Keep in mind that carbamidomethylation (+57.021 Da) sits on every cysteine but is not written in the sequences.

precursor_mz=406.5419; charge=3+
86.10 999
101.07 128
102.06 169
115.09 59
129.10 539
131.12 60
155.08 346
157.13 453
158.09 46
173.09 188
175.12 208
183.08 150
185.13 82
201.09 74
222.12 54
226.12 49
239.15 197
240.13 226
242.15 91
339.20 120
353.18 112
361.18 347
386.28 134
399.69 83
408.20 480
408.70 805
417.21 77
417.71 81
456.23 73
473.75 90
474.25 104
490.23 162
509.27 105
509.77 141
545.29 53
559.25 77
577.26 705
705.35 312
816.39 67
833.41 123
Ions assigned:
175.12,y1
361.18,y3
490.23,y4
577.26,y5
705.35,y6
353.18,y6^2
833.41,y7
417.21,y7^2
473.75,y8^2
509.27,y9^2
201.09,b2
158.09,y1-17
559.25,y5-18
816.39,y7-17
408.20,y7-18^2
408.70,y7-17^2
183.08,b2-18
102.06,a1
173.09,a2
157.13,int(AI-28)
185.13,int(AI)
242.15,int(IQ)
86.10,L/I immonium
101.07,Q immonium
417.71,y7^2 13C
474.25,y8^2 13C
Match: EAAIQKSEGER 99%
Chemical formula: C49H84N16O20 | Calculated monoisotopic mass: 1216.6048 Da | Precursor mass error: -0.7 ppm | Observed mass: 1216.604 Da

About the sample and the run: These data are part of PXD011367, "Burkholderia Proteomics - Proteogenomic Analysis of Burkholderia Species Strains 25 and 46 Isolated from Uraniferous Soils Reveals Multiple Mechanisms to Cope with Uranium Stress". Derived from Burkholderia sp. H5.7(2011). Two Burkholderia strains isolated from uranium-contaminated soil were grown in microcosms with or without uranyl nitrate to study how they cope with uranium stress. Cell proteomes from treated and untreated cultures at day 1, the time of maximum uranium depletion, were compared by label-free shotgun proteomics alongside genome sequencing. Sample conditions: strain: SRS-46; genome: SAMN08567954; material: cells; treatment: uranyl nitrate; dose: 1000 µM uranium; time: 1 day; medium: 4 M medium with 0.04% yeast extract. Proteolysis: trypsin. Measured on Q Exactive.